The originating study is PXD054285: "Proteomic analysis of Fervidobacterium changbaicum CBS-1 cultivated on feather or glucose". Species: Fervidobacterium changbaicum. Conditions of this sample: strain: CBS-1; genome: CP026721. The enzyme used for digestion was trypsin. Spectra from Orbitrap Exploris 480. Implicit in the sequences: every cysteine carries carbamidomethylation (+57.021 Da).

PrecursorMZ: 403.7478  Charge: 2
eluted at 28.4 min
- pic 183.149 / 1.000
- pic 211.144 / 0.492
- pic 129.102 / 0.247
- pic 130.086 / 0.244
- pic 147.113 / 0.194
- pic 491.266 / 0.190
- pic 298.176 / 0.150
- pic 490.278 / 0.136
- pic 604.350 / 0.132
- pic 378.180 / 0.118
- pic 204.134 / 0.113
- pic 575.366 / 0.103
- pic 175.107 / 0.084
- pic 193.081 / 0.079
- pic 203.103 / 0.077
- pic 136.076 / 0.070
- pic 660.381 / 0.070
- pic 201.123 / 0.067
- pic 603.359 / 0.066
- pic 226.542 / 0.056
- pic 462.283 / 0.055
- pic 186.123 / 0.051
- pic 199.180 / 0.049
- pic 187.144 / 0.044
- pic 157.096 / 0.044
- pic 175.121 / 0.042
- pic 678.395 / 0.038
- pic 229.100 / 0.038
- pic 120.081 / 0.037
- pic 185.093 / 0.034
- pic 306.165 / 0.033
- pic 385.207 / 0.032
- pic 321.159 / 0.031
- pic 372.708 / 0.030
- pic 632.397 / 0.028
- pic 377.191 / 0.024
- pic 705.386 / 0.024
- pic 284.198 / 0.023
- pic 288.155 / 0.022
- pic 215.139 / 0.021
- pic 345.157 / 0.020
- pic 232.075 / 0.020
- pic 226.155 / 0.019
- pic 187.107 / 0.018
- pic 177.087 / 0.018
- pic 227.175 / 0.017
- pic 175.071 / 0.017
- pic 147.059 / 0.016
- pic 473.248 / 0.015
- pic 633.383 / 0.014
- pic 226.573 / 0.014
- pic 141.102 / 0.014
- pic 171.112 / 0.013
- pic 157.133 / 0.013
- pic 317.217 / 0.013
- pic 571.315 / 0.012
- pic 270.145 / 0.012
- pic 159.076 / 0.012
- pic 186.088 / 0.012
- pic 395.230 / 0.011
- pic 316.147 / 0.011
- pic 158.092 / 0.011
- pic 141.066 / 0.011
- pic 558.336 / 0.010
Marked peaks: 147.113 (y1); 204.134 (y2); 317.217 (y3); 377.191 (b3); 490.278 (b4); 603.359 (b5); 660.381 (b6); 129.102 (y1-H2O); 130.086 (y1-NH3); 186.123 (y2-H2O); 187.107 (y2-NH3); 473.248 (b4-NH3); 462.283 (a4); 575.366 (a5); 395.230 (precursor-NH3++); 284.198 (GLL internal); 136.076 (imm Y)
Interpretation: RYGLLGK
Chance of being right: 0.90
Alternatives: n/a
Elemental formula: C37H63N11O9
Calculated monoisotopic mass: 805.4810 Da
Precursor mass error: +0.0 ppm
Intensity explained: 31%
Protein: 4Fe-4S dicluster domain-containing protein (CBS1_01715, A0ABX5QUE9)